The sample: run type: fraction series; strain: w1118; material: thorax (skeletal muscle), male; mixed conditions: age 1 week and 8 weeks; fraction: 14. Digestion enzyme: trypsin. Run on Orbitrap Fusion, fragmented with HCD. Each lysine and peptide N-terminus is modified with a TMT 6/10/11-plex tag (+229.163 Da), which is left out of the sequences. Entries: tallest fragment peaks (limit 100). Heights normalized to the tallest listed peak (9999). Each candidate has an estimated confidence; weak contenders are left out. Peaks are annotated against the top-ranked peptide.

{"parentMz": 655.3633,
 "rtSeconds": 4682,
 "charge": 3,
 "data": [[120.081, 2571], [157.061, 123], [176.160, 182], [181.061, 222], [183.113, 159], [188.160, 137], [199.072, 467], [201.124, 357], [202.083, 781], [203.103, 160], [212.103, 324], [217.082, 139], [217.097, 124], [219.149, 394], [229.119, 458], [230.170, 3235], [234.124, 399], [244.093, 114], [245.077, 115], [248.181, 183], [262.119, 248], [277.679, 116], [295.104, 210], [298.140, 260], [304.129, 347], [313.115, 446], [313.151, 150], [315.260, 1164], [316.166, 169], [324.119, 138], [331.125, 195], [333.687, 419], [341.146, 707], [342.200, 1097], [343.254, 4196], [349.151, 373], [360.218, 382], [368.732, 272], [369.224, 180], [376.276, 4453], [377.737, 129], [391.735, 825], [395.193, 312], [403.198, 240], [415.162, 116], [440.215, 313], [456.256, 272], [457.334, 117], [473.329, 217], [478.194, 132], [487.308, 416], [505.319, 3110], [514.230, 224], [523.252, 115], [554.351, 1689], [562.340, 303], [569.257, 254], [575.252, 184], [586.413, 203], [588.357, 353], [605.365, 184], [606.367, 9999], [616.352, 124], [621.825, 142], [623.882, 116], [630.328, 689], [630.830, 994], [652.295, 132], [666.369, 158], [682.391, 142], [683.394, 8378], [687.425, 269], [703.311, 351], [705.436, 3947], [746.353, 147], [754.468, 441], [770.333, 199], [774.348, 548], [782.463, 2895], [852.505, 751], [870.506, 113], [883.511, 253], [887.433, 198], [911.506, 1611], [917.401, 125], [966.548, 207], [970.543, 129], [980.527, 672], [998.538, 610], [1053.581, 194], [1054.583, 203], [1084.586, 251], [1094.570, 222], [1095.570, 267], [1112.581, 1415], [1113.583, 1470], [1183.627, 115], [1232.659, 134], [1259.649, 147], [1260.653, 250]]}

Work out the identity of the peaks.
376.276  y(1) +K
505.319  y(2) +E
606.367  y(3) +T
705.436  y(4) +V
852.505  y(5) +F
966.548  y(6) +N
1053.581  y(7) +S
343.254  b(1) +I
554.351  b(3) +PN
683.394  b(4) +E
782.463  b(5) +V
911.506  b(6) +E
998.538  b(7) +S
1112.581  b(8) +N
1259.649  b(9) +F
487.308  y(2)-H2O
588.357  y(3)-H2O
687.425  y(4)-H2O
666.369  b(4)-NH3
980.527  b(7)-H2O
1094.570  b(8)-H2O
315.260  a(1)
754.468  a(5)
883.511  a(6)
970.543  a(7)
1084.586  a(8)
183.113  internal VT-H2O
199.072  internal ES-H2O
201.124  internal VT
202.083  internal SN
212.103  internal PN
217.082  internal ES
229.119  internal EV
234.124  internal NF-CO
244.093  internal NE
262.119  internal NF
313.115  internal ESN-H2O
331.125  internal ESN
341.146  internal PNE
349.151  internal SNF
440.215  internal PNEV
478.194  internal ESNF
569.257  internal PNEVE
120.081  Imm-F
230.170  whole tag
1054.583  y(7) isotope
1095.570  b(8)-H2O isotope
1113.583  b(8) isotope

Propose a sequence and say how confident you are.
IPNEVESNFVTEK - 0.99

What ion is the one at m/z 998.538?
m/z 998.538 represents b(7), namely the first 7 residues (IPNEVES), charge 1+.